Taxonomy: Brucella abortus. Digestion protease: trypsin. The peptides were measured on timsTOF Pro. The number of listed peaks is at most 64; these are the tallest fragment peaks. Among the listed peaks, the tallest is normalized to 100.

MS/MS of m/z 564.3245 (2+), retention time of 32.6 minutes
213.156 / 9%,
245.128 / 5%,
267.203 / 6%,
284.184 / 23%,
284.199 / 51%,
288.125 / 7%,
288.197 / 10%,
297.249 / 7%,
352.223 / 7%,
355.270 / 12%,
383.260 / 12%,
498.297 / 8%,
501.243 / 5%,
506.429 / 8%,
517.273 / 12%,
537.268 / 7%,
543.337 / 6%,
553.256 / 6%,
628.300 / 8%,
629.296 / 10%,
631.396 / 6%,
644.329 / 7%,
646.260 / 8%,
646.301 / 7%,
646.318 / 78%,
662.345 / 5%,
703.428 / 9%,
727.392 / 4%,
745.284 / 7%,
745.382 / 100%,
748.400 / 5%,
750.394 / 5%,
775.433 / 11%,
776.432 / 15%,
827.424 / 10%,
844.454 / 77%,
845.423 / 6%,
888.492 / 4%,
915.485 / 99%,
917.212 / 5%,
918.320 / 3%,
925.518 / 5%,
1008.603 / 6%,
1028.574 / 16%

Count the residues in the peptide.
Number of residues: 10.

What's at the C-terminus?
It is arginine (R).

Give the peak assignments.
m/z 517.273: y4
m/z 646.318: y5 +E
m/z 745.382: y6 +V
m/z 844.454: y7 +V
m/z 915.485: y8 +A
m/z 1028.574: y9 +L
m/z 213.156: b2 +VL
m/z 284.199: b3 +A
m/z 383.260: b4 +V
m/z 628.300: y5-H2O
m/z 629.296: y5-NH3
m/z 827.424: y7-NH3
m/z 355.270: a4

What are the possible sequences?
VLAVVENDLR
Match probability: 99%

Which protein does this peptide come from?
Polyribonucleotide nucleotidyltransferase (pnp, Q57A96), residues 245 to 254.

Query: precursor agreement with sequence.
m/z (calc) = 564.3246; error = -0.2 ppm.

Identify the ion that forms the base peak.
Peak at m/z 745.382, assigned y6: the last 6 residues (VENDLR), charge 1+.

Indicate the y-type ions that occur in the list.
y4, y5, y6, y7, y8 and y9.